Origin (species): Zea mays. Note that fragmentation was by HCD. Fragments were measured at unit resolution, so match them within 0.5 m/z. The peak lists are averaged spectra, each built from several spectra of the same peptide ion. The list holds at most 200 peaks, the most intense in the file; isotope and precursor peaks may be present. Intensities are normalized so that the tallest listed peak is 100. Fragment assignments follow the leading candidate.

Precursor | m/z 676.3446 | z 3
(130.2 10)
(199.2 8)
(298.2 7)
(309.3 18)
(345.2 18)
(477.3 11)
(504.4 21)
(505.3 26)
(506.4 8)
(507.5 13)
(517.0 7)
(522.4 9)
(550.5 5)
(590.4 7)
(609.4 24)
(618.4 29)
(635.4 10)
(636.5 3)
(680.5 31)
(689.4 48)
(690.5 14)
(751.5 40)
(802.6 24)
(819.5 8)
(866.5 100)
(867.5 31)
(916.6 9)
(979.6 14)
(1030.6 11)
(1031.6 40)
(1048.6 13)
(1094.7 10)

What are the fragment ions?
609.4 (y_5), 680.5 (y_6 +A), 751.5 (y_7 +A), 866.5 (y_8 +D), 979.6 (y_9 +I), 1094.7 (y_10 +D), 522.4 (b_5), 635.4 (b_6 +I), 819.5 (b_8 +AL), 1048.6 (b_10 +ND), 130.2 (y_1-17), 504.4 (b_5-18), 505.3 (b_5-17), 618.4 (b_6-17), 309.3 (b_6-18^2), 689.4 (b_7-17), 802.6 (b_8-17), 916.6 (b_9-17), 1030.6 (b_10-18), 506.4 (b_5-17 iso1), 636.5 (b_6 iso1), 690.5 (b_7-17 iso1)

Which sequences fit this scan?
  QGQAHIALNDIDAAVESFK | very strong, 99%

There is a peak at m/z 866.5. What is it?
What appears at m/z 866.5 is y_8, namely the last 8 residues (DAAVESFK), charge 1+.

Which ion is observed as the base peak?
For m/z 866.5, the assignment is y_8: the last 8 residues (DAAVESFK), charge 1+.